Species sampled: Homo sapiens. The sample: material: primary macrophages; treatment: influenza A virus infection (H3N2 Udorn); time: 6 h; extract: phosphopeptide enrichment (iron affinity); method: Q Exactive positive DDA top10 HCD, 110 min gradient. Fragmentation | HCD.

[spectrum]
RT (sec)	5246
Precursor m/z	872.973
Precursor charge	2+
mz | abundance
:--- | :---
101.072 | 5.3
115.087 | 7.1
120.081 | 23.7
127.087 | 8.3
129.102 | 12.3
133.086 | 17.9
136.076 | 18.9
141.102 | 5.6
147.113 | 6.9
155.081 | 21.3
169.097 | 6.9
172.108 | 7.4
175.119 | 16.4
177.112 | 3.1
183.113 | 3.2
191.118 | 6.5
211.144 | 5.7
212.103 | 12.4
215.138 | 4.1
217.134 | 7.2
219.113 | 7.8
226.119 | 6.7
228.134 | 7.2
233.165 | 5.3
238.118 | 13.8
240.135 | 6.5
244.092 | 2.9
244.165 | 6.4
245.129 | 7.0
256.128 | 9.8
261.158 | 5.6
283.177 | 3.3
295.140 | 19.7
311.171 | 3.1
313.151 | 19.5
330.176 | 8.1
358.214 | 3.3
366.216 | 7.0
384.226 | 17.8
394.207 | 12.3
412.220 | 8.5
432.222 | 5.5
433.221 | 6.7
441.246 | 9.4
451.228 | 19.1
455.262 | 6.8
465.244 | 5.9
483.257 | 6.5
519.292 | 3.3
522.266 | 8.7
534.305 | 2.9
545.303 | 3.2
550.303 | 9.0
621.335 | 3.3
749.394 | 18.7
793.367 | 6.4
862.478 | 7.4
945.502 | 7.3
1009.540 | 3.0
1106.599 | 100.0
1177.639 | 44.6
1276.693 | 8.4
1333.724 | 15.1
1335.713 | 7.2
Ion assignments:
- 101.07: immonium Q
- 120.08: immonium F
- 127.09: GP-CO internal
- 129.10: a2
- 141.10: AP-CO internal
- 155.08: GP internal
- 169.10: AP internal
- 175.12: y1
- 212.10: GPG internal
- 217.13: PF-CO internal
- 228.13: GVA internal
- 233.17: FI-CO internal
- 238.12: PGT-H2O internal
- 245.13: PF internal
- 256.13: PGT internal
- 261.16: FI internal
- 283.18: a4
- 311.17: b4
- 313.15: GPGT internal
- 358.21: PFI internal
- 384.23: a5
- 394.21: b5-H2O
- 412.22: b5
- 432.22: y3
- 451.23: b6-H2O
- 483.26: PGTGVA internal
- 545.30: y4
- 550.30: b7-H2O
- 621.34: b8-H2O
- 749.39: y6
- 862.48: y7
- 1009.54: y8
- 1106.60: y9
- 1177.64: y10
- 1276.69: y11
- 1333.72: y12
Potential peptides:
* VGPGTGVAPFIGFIQER (prob. 99%)
Modifications: none | Elemental formula: C81H125N21O22 | Theoretical neutral mass: 1743.9308 Da | Residues the ladder does not order: V1-G4, G12-F13, Q15-E16